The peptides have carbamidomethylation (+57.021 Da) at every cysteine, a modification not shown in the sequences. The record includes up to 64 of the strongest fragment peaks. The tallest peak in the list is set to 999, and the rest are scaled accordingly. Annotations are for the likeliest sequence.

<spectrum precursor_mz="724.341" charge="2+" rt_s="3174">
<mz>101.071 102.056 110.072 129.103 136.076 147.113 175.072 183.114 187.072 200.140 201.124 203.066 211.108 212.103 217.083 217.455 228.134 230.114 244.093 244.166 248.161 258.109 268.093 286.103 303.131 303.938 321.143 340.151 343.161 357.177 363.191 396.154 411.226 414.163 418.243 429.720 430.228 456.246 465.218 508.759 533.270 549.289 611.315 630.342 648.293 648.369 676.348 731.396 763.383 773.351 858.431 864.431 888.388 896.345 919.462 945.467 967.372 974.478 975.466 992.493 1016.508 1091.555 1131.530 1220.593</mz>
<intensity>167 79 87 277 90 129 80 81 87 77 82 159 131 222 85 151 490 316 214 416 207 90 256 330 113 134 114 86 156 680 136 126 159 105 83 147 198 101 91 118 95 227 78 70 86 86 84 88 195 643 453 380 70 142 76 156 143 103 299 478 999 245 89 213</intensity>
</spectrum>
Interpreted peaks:
mz,ion
147.113,y1+
244.166,y2+
630.342,y6+
731.396,y7+
919.462,y9+
1016.508,y10+
508.759,y10++
203.066,b2+
129.103,y1-H2O+
286.103,b3-H2O+
414.163,b4-H2O+
175.072,a2+
101.071,Imm-Q
Proposed peptide: DSTQPGMTTGLDPK (99%)
Mods: none
Elemental formula: C59H98N16O24S
Monoisotopic mass: 1446.6661 Da
Source protein: LIM domain-containing protein 1 (Limd1, Q9QXD8)
Position in protein: 350-363
Observed mass: 1446.667 Da
Stretches of unproven order: D1-S2, T3-Q4, G6-M7, T9-D12
Likely co-fragmented peptide: INEVQTDVSVDTK [z=2] - b2+ 228.134, y2+ 248.161, b3+ 357.177, y3+ 363.191, b4+ 456.246, y5+ 549.289, y7+ 763.383, y8+ 864.431, y9+ 992.493, y10+ 1091.555

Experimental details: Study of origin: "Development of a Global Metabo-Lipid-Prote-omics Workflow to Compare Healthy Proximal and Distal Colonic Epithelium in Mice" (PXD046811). The sample was taken from Mus musculus. The digesting enzyme was trypsin. Precursors were fragmented using HCD; instrument: Q Exactive HF-X.